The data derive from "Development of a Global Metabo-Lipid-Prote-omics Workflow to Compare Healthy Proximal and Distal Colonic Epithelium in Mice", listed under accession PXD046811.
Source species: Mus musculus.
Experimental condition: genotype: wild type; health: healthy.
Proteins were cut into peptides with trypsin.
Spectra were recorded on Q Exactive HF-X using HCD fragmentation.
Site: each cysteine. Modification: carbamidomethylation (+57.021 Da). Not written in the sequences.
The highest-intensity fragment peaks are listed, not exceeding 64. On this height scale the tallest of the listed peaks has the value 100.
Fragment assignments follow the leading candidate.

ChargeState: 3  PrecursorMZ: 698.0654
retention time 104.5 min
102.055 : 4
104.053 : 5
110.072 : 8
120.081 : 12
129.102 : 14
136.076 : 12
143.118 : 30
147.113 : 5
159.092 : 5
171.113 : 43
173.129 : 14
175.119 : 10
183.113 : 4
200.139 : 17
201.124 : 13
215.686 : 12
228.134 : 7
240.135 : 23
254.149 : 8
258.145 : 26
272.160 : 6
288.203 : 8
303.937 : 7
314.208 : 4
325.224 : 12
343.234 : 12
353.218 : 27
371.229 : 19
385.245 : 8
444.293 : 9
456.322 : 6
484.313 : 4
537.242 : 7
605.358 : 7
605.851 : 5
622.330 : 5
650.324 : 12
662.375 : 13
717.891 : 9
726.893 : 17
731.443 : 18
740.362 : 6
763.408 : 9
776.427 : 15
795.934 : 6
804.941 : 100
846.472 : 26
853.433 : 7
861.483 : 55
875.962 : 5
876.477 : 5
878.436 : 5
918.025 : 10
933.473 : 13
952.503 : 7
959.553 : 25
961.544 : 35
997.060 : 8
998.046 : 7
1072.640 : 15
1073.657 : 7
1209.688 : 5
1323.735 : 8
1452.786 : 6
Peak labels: E immonium at 102.055 | H immonium at 110.072 | a2 at 143.118 | b2 at 171.113 | int SL-CO at 173.129 | y1 at 175.119 | int SL-H2O at 183.113 | int SL at 201.124 | b3-H2O at 240.135 | int ASL-H2O at 254.149 | b3 at 258.145 | int ASL at 272.160 | y2 at 288.203 | int SLI at 314.208 | a4 at 343.234 | b4-H2O at 353.218 | b4 at 371.229 | int ASLI at 385.245 | y4 at 444.293 | a5 at 456.322 | b5 at 484.313 | y11^2 at 605.358 | y13^2 at 662.375 | y14-H2O^2 at 717.891 | y14^2 at 726.893 | y7 at 731.443 | y15^2 at 776.427 | y16-H2O^2 at 795.934 | y16^2 at 804.941 | y8 at 846.472 | y17^2 at 861.483 | y18^2 at 918.025 | y9 at 959.553 | y19^2 at 961.544 | y20^2 at 997.060 | y10 at 1072.640 | y11 at 1209.688 | y13 at 1323.735 | y14 at 1452.786
Peptide candidates:
1. VASLIGVEGGHLIDSSLGVLR, probability 99%
Mods: none
Elemental formula: C92H158N26O29
Monoisotopic mass: 2091.1688 Da
Precursor mass error: +2.7 ppm
Cleavages seen: 16 of 20
Protein match: Dipeptidase 1 (Dpep1, P31428)
Taxon: Mus musculus
Observed mass: 2091.174 Da
Residues the ladder does not order: S15-L17, G18-V19